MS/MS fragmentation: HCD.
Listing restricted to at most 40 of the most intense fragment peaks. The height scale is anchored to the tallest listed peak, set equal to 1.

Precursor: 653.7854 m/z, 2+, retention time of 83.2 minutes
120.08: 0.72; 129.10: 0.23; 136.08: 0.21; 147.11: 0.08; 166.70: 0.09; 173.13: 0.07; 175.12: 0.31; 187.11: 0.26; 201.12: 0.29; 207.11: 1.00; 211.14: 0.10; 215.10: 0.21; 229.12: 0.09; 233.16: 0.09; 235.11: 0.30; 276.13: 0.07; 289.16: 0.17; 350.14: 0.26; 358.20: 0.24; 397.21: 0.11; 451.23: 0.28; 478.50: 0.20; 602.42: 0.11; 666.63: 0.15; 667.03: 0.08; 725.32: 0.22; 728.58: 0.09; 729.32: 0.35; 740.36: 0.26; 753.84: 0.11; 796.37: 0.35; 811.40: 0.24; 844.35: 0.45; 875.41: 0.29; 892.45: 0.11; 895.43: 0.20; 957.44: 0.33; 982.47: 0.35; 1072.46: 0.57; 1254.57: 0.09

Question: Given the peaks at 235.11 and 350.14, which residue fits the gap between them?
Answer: Observed 115.03, residue mass 115.03, matched to aspartate (D).

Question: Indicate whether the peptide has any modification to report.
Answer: Yes, this peptide has deamidation on Q9.

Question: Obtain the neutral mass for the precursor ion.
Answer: The calculation (m/z − 1.00728) × 2 returns 1305.556 Da.

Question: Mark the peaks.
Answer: y1 +R (175.12), y3 +FQ[Deamidated] (451.23), y5 +YD (729.32), y6 +D (844.35), y7 +L (957.44), y8 +D (1072.46), b2 +SF (235.11), b3 +D (350.14), a2 (207.11), int. DL-CO (201.12), int. DL (229.12), immonium F (120.08), immonium Y (136.08)

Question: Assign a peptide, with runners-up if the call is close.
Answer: SFDLDYDFQ[Deamidated]R (0.99)

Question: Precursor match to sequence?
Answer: The deviation from the calculated m/z of 653.7829 is +3.7 ppm.